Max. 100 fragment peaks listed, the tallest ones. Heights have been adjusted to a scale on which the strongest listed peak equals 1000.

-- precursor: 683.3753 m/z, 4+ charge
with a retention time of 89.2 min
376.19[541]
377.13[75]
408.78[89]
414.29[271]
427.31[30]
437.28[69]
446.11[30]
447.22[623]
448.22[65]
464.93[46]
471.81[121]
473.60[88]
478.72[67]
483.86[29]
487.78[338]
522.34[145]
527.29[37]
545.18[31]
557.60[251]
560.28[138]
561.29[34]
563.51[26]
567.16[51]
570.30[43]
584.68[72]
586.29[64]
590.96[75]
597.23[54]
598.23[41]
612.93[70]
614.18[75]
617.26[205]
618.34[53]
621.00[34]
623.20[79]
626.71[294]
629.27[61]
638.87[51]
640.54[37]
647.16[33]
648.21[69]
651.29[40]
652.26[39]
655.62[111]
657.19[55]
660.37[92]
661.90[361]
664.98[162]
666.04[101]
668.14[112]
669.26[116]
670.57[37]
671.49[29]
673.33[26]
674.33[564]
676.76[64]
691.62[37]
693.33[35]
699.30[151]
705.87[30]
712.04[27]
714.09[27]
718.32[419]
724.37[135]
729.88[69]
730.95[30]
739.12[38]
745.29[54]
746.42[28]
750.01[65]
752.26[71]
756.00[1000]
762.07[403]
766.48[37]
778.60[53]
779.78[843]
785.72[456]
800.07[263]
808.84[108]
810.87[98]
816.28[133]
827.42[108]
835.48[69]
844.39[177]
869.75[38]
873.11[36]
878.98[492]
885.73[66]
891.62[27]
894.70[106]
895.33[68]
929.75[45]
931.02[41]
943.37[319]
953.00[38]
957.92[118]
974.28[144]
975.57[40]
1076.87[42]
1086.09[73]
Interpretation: [TMT6plex]-ESVSLAGTPSDETLATDPLGLAK[TMT6plex], 99%
PTMs: a TMT 6/10/11-plex tag on the N-terminus and a TMT 6/10/11-plex tag on K23
Molecular formula: C113[13C]8H202N26[15N]2O42
Calculated mass: 2729.4741 Da
Mass error: -0.7 ppm
Matched intensity: 36%
Neutral mass: 2729.472 Da
Peaks accounted for: 376.19 y(1) | 377.13 y(1) M+1 | 408.78 b(6)^2+ | 414.29 y(6)^2+ | 446.11 b(2) | 447.22 y(2) | 448.22 y(2) M+1 | 471.81 y(7)^2+ | 487.78 b(8)^2+ | 522.34 y(8)^2+ | 545.18 b(3) | 560.28 y(3) | 561.29 y(3) M+1 | 617.26 y(4) | 618.34 y(4) M+1 | 664.98 y(11)^2+ | 745.29 b(5) | 746.42 b(5) M+1 | 808.84 b(14)^2+ | 816.28 b(6) | 827.42 y(6) | 844.39 b(15)^2+ | 878.98 y(15)^2+ | 894.70 b(16)^2+ | 943.37 b(17)-H2O^2+ | 957.92 y(17)^2+ | 974.28 b(8)

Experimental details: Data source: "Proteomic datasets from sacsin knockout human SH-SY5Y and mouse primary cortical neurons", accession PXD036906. Taxon: Mus musculus. The proteins were cleaved with trypsin. MS/MS fragmentation: CID. Expect fragment mass errors of up to 0.5 m/z.